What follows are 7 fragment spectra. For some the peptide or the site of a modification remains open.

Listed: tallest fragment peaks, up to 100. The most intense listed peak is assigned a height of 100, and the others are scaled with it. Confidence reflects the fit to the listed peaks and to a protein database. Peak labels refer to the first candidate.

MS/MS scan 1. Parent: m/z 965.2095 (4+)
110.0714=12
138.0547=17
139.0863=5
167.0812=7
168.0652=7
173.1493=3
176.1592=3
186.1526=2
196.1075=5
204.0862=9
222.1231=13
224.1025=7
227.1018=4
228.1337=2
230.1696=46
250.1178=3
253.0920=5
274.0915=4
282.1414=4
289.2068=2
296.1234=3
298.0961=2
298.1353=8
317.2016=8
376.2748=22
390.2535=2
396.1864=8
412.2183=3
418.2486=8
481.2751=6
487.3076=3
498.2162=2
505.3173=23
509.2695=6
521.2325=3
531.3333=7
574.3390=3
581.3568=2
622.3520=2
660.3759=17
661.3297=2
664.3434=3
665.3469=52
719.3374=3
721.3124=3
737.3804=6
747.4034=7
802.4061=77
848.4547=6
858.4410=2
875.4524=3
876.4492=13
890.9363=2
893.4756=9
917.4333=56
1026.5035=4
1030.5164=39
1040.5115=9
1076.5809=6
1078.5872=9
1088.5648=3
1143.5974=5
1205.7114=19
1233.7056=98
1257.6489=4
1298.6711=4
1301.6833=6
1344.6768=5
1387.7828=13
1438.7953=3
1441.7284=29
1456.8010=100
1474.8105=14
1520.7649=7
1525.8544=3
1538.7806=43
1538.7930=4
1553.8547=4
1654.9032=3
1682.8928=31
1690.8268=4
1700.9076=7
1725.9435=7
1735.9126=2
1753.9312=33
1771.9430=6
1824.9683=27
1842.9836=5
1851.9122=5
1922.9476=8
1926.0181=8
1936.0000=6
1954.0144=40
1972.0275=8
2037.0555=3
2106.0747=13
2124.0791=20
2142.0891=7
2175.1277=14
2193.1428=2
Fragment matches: 376.2748 y1 +K[+229.1629]; 505.3173 y2 +E; 665.3469 y3 +C[+57.0215]; 802.4061 y4 +H; 917.4333 y5 +D; 1030.5164 y6 +I; 1143.5974 y7 +I; 1257.6489 y8 +N; 1344.6768 y9 +S; 1441.7284 y10 +P; 1538.7806 y11 +P; 317.2016 b1 +[+229.1629]-S; 418.2486 b2 +T; 531.3333 b3 +L; 660.3759 b4 +E; 747.4034 b5 +S; 876.4492 b6 +E; 1233.7056 b7 +K[+229.1629]; 1387.7828 b9 +PG; 1474.8105 b10 +S; 1700.9076 b12 +PE; 1771.9430 b13 +A; 1842.9836 b14 +A; 1972.0275 b15 +E; 487.3076 y2-H2O; 1520.7649 y11-H2O; 858.4410 b6-H2O; 1456.8010 b10-H2O; 1553.8547 b11-H2O; 1682.8928 b12-H2O; 1753.9312 b13-H2O; 1824.9683 b14-H2O; 1954.0144 b15-H2O; 289.2068 a1; 390.2535 a2; 848.4547 a6; 1205.7114 a7; 227.1018 int(PE); 228.1337 int(NI); 253.0920 int(DH); 298.0961 int(HC[+57.0215]); 396.1864 int(PPSN); 412.2183 int(PSNI); 498.2162 int(PEAAE); 509.2695 int(PPSNI); 574.3390 int(SEK[+229.1629]); 622.3520 int(PPSNII); 110.0714 imm H; 230.1696 cleaved tag
Likeliest peptide: [+229.1629]-STLESEK[+229.1629]PGSPEAAET[+79.9663]S[+79.9663]PPSNIIDHC[+57.0215]EK[+229.1629], 90%; [+229.1629]-STLESEK[+229.1629]PGS[+79.9663]PEAAETS[+79.9663]PPSNIIDHC[+57.0215]EK[+229.1629], 10%
Calculated mass: 3856.8088 Da
Mass error: +0.0 ppm
Matched intensity: 76%
Bonds covered: 24 of 27

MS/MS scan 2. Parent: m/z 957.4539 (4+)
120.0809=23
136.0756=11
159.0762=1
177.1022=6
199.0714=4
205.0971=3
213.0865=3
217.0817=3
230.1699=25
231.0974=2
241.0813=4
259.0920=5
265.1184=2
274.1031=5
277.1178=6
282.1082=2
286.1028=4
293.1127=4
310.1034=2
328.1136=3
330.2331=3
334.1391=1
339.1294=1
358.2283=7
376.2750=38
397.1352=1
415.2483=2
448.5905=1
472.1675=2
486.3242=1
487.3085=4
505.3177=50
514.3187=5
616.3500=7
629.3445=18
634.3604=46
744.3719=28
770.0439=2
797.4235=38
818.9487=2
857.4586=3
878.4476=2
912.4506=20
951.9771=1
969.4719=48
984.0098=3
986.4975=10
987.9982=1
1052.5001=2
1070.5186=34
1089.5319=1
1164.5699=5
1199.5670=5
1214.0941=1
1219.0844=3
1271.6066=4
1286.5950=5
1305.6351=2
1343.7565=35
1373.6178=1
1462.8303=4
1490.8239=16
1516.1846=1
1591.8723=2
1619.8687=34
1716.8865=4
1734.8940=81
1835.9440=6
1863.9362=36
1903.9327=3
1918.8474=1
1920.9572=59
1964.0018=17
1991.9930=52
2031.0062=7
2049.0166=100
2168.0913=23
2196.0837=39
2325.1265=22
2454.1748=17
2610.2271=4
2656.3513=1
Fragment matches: 376.2750 y1 +K[+229.1629]; 505.3177 y2 +E; 634.3604 y3 +E; 797.4235 y4 +Y; 912.4506 y5 +D; 969.4719 y6 +G; 1070.5186 y7 +T; 1199.5670 y8 +E; 1286.5950 y9 +S; 1373.6178 y10 +S; 358.2283 b1 +[+229.1629]-Q; 415.2483 b2 +G; 514.3187 b3 +V; 629.3445 b4 +D; 744.3719 b5 +D; 857.4586 b6 +I; 986.4975 b7 +E; 1343.7565 b8 +K[+229.1629]; 1490.8239 b9 +F; 1619.8687 b10 +E; 1734.8940 b11 +D; 1863.9362 b12 +E; 1920.9572 b13 +G; 1991.9930 b14 +A; 2049.0166 b15 +G; 2196.0837 b16 +F; 2325.1265 b17 +E; 2454.1748 b18 +E; 487.3085 y2-H2O; 616.3500 y3-H2O; 1052.5001 y7-H2O; 1716.8865 b11-H2O; 1903.9327 b13-NH3; 951.9771 b13-H2O(2+); 2031.0062 b15-H2O; 1089.5319 b16-H2O(2+); 1219.0844 b18-NH3(2+); 2610.2271 b20-H2O; 330.2331 a1; 486.3242 a3; 1462.8303 a9; 1591.8723 a10; 1835.9440 a12; 1964.0018 a14; 2168.0913 a16; 159.0762 int(TG); 177.1022 int(GF-CO); 199.0714 int(ES-H2O); 205.0971 int(GF); 213.0865 int(ET-H2O); 217.0817 int(ES); 231.0974 int(ET); 241.0813 int(EE-H2O); 259.0920 int(EE); 265.1184 int(YE-CO); 274.1031 int(TGD); 277.1178 int(FE); 293.1127 int(YE); 334.1391 int(GFE); 120.0809 imm F; 136.0756 imm Y; 230.1699 cleaved tag
Likeliest peptide: [+229.1629]-QGVDDIEK[+229.1629]FEDEGAGFEESSETGDYEEK[+229.1629], 99%
Calculated mass: 3825.7837 Da
Mass error: +0.7 ppm
Matched intensity: 96%
Bonds covered: 27 of 27

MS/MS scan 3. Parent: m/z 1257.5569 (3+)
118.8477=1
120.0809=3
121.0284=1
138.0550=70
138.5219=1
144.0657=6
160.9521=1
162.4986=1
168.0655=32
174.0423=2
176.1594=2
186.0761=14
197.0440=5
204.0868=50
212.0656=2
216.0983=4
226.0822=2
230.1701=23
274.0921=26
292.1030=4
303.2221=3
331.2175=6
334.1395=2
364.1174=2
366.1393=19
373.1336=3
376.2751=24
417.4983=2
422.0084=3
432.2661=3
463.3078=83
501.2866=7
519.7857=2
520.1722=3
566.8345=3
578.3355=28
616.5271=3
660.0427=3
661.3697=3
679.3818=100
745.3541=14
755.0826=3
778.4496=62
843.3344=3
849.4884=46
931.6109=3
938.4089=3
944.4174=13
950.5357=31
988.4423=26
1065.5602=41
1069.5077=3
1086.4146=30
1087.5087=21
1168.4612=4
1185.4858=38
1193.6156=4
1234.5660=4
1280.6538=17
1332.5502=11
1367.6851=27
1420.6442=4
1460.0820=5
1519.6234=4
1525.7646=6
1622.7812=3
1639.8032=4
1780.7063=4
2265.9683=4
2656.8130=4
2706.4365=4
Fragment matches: 376.2751 y1 +K[+229.1629]; 463.3078 y2 +S; 578.3355 y3 +D; 679.3818 y4 +T; 778.4496 y5 +V; 849.4884 y6 +A; 950.5357 y7 +T; 1065.5602 y8 +D; 1193.6156 y9 +Q; 1280.6538 y10 +S; 1367.6851 y11 +S; 1525.7646 y13 +GT; 1639.8032 y14 +N; 331.2175 b1 +[+229.1629]-T; 432.2661 b2 +T; 843.3344 b5 +S[+79.9663]ED; 1086.4146 b7 +NE; 1185.4858 b8 +V; 1332.5502 b9 +F; 661.3697 y4-H2O; 1622.7812 y14-NH3; 501.2866 b3-H3PO4; 745.3541 b5-H3PO4; 988.4423 b7-H3PO4; 1087.5087 b8-H3PO4; 1168.4612 b8-NH3; 1420.6442 b11-H3PO4; 303.2221 a1; 216.0983 int(SQ); 334.1395 int(FGE); 373.1336 int(GEAD); 120.0809 imm F; 230.1701 cleaved tag
Likeliest peptide: [+229.1629]-TTS[+79.9663]EDNEVFGEADANQNNGTSSQDTAVTDSK[+229.1629], 95%
Calculated mass: 3769.6482 Da
Mass error: +0.2 ppm
Matched intensity: 68%
Bonds covered: 19 of 30

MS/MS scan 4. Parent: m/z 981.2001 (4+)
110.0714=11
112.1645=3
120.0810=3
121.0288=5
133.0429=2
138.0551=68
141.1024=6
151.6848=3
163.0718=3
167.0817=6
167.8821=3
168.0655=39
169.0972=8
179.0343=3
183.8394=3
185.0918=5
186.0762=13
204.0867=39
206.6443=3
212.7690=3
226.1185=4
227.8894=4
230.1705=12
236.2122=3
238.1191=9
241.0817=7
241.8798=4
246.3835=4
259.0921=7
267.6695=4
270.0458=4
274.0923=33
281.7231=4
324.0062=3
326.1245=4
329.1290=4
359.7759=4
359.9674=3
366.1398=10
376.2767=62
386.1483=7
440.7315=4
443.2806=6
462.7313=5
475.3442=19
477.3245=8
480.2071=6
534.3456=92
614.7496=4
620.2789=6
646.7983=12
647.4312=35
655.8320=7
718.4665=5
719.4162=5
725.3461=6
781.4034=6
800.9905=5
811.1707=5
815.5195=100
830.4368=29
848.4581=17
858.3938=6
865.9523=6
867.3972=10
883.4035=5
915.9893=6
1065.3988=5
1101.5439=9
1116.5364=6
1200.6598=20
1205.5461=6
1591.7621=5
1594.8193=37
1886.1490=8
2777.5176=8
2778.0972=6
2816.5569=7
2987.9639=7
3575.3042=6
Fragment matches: 376.2767 y1 +K[+229.1629]; 477.3245 y2 +T; 534.3456 y3 +G; 647.4312 y4 +L; 718.4665 y5 +A; 815.5195 y6 +P; 1200.6598 y10; 1594.8193 y16-H3PO4; 480.2071 b5-H2O; 1205.5461 b12-NH3; 646.7983 b13-NH3(2+); 141.1024 int(AP-CO); 167.0817 int(PS-H2O); 169.0972 int(AP); 185.0918 int(PS); 226.1185 int(APG); 329.1290 int(AC[+57.0215]P); 386.1483 int(PGAC[+57.0215]); 110.0714 imm H; 120.0810 imm F; 133.0429 imm C(cam); 230.1705 cleaved tag
Likeliest peptide: [+42.0106]-AEPSAATQSHSISSSSFGAEPSAPGGGGS[+79.9663]PGAC[+57.0215]PALGTK[+229.1629], 30%

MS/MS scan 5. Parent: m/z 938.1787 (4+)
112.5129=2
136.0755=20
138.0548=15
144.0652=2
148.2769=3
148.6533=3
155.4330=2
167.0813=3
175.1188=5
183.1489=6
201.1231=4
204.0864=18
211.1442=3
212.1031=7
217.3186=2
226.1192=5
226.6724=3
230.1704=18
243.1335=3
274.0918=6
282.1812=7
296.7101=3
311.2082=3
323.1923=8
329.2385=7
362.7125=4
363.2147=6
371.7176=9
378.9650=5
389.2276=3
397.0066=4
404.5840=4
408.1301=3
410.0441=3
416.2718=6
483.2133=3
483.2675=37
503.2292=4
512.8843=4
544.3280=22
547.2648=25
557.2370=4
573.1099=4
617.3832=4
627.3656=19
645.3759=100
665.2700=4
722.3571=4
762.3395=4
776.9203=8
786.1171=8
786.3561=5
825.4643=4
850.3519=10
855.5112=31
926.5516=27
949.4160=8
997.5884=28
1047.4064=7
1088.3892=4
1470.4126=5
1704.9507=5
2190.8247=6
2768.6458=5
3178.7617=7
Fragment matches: 175.1188 y1 +R; 547.2648 y5; 329.2385 b1 +[+229.1629]-V; 416.2718 b2 +S; 544.3280 b3 +Q; 645.3759 b4 +T; 855.5112 b6 +PI; 926.5516 b7 +A; 997.5884 b8 +A; 483.2675 y5-CH4SO; 850.3519 y8-H3PO4; 627.3656 b4-H2O; 617.3832 a4; 183.1489 int(PI-CO); 201.1231 int(SL); 211.1442 int(PI); 212.1031 int(PN); 226.1192 int(PGA); 243.1335 int(LE); 282.1812 int(PIA); 136.0755 imm Y; 230.1704 cleaved tag
Likeliest peptide: [+229.1629]-VSQTPIAAGTGPNFSLSDLESSSYYSM[+15.9949]S[+79.9663]PGAM[+15.9949]R, 60%; [+229.1629]-VSQTPIAAGTGPNFSLSDLESSSYYS[+79.9663]M[+15.9949]SPGAM[+15.9949]R, 15%

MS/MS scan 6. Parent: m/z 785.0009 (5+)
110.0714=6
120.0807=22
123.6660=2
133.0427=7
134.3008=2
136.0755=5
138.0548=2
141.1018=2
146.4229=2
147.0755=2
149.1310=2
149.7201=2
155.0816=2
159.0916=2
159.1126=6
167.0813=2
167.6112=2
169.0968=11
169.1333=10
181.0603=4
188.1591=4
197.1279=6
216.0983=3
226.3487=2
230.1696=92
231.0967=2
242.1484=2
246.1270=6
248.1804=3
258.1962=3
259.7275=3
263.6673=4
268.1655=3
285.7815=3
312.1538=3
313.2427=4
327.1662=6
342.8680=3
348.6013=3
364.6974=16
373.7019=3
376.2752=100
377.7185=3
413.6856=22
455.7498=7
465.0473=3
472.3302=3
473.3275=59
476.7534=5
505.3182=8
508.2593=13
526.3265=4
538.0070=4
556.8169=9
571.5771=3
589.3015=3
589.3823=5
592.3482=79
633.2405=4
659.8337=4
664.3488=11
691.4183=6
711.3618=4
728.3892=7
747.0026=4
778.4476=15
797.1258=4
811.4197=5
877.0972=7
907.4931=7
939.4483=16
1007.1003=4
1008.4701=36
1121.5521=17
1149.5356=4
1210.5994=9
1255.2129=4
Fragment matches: 376.2752 y1 +K[+229.1629]; 505.3182 y2 +E; 592.3482 y3 +S; 691.4183 y4 +V; 778.4476 y5 +S; 907.4931 y6 +E; 413.6856 b5(2+); 939.4483 b6 +L; 1210.5994 b9 +SIA; 526.3265 b3-H3PO4; 263.6673 b3-H3PO4(2+); 728.3892 b5-H3PO4; 364.6974 b5-H3PO4(2+); 1008.4701 b7-H2O; 1121.5521 b8-H2O; 556.8169 b9-H3PO4(2+); 216.0983 int(SQ); 133.0427 imm C(cam); 230.1696 cleaved tag
Likeliest peptide: [+229.1629]-RAS[+79.9663]SDLSIASSEEDK[+229.1629]LSQNAC[+57.0215]ILESVSEK[+229.1629], 70%; [+229.1629]-RASS[+79.9663]DLSIASSEEDK[+229.1629]LSQNAC[+57.0215]ILESVSEK[+229.1629], 15%

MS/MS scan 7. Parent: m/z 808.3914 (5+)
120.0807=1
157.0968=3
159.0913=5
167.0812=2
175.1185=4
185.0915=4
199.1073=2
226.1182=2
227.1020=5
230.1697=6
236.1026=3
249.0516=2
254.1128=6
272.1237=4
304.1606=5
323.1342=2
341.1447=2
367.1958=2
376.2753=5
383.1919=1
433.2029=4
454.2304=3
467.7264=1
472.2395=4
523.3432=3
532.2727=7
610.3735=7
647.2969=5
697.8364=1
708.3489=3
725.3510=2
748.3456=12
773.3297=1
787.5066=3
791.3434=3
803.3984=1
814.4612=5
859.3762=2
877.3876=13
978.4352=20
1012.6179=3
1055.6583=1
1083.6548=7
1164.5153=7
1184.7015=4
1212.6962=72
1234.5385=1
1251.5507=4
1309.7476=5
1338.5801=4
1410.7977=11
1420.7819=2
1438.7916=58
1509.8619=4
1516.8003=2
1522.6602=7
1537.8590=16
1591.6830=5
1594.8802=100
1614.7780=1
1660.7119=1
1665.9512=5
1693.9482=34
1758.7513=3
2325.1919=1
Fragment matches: 175.1185 y1 +R; 304.1606 y2 +E; 433.2029 y3 +E; 532.2727 y4 +V; 647.2969 y5 +D; 748.3456 y6 +T; 877.3876 y7 +E; 978.4352 y8 +T; 1164.5153 y9 +W; 1251.5507 y10 +S; 1338.5801 y11 +S; 1522.6602 y13 +PS; 787.5066 b3 +[+229.1629]-EAK[+229.1629]; 1012.6179 b6 +PGA; 1083.6548 b7 +A; 1212.6962 b8 +E; 1309.7476 b9 +P; 1438.7916 b10 +E; 1537.8590 b11 +V; 1594.8802 b12 +G; 1693.9482 b13 +V; 859.3762 y7-H2O; 1591.6830 y14-H3PO4; 1420.7819 b10-H2O; 1055.6583 a7; 1184.7015 a8; 1410.7977 a10; 1509.8619 a11; 1665.9512 a13; 157.0968 int(VG); 167.0812 int(PS-H2O); 185.0915 int(PS); 199.1073 int(EP-CO); 226.1182 int(PGA); 227.1020 int(EP); 254.1128 int(AAE-H2O); 272.1237 int(AAE); 383.1919 int(PEVG); 472.2395 int(PSSLS); 159.0913 imm W; 230.1697 cleaved tag
Likeliest peptide: [+229.1629]-EAK[+229.1629]PGAAEPEVGVPSSLSPSS[+79.9663]PSSSWTETDVEER, 75%; [+229.1629]-EAK[+229.1629]PGAAEPEVGVPSSLS[+79.9663]PSSPSSSWTETDVEER, 15%

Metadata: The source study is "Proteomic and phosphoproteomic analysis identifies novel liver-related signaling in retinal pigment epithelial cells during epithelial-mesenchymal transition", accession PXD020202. Sample organism: Homo sapiens. Digestion: trypsin. Instrument of acquisition: Q Exactive. These are deconvoluted peaks, so an ion of higher charge, the precursor included, can appear at its 1+ m/z.